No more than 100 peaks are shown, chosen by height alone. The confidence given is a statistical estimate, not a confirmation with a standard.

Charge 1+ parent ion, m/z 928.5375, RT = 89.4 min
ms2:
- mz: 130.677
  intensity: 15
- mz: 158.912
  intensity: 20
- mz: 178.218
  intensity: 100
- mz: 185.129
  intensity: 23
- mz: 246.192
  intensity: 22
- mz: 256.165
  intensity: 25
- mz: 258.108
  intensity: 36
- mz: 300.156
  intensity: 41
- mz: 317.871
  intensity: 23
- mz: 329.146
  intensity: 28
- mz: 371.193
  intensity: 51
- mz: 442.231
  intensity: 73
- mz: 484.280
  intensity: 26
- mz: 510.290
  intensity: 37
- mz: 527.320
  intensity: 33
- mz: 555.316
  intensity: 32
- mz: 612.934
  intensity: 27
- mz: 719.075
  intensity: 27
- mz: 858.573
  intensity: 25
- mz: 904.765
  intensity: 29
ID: ALADAIIEL
Reliability: 98%
Mods: none
Molecular formula: C42H73N9O14
Source protein: KICSTOR complex protein SZT2 (SZT2, Q5T011)
Protein positions: 2381-2389
Organism: Homo sapiens
Measured neutral mass: 927.530 Da
Residues the ladder does not order: A1-L2, I7-L9
Fragment matches:
185.129,b2
256.165,b3
371.193,b4
442.231,b5
555.316,b6
527.320,a6
258.108,internal ADA
300.156,internal LAD

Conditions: The sample was prepared from Homo sapiens. Which protease was used? None; the peptides were measured undigested. These are HCD spectra acquired on Orbitrap Fusion Lumos.